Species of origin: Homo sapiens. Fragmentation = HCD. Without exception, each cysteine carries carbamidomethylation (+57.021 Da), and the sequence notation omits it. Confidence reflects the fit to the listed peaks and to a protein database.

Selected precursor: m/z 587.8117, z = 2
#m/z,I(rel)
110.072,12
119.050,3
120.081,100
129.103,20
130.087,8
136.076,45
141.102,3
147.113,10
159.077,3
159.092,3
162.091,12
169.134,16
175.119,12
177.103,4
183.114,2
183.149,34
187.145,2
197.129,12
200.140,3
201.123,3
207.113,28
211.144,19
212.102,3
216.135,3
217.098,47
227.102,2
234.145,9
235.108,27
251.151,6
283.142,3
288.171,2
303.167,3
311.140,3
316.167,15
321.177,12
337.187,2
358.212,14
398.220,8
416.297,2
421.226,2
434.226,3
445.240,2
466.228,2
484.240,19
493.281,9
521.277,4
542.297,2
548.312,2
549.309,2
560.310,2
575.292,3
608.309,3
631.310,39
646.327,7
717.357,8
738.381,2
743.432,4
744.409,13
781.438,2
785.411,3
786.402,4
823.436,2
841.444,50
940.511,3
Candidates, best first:
1) FSVPIFYSSK - confident
Calculated monoisotopic mass: 1173.6070 Da; Mass error: +1.6 ppm; Intensity explained: 78%; Bonds covered: 7 of 9; Taxon: Homo sapiens; Observed mass: 1173.609 Da
Marked peaks: 147.113 (y1), 234.145 (y2), 321.177 (y3), 484.240 (y4), 631.310 (y5), 841.444 (y7), 421.226 (y7^2), 940.511 (y8), 235.108 (b2), 129.103 (y1-H2O), 130.087 (y1-NH3), 216.135 (y2-H2O), 303.167 (y3-H2O), 466.228 (y4-H2O), 823.436 (y7-H2O), 217.098 (b2-H2O), 316.167 (b3-H2O), 207.113 (a2), 169.134 (int. VP-CO), 183.149 (int. PI-CO), 197.129 (int. VP), 211.144 (int. PI), 283.142 (int. FY-CO), 311.140 (int. FY), 358.212 (int. PIF), 521.277 (int. PIFY), 608.309 (int. PIFYS), 120.081 (immonium F), 136.076 (immonium Y)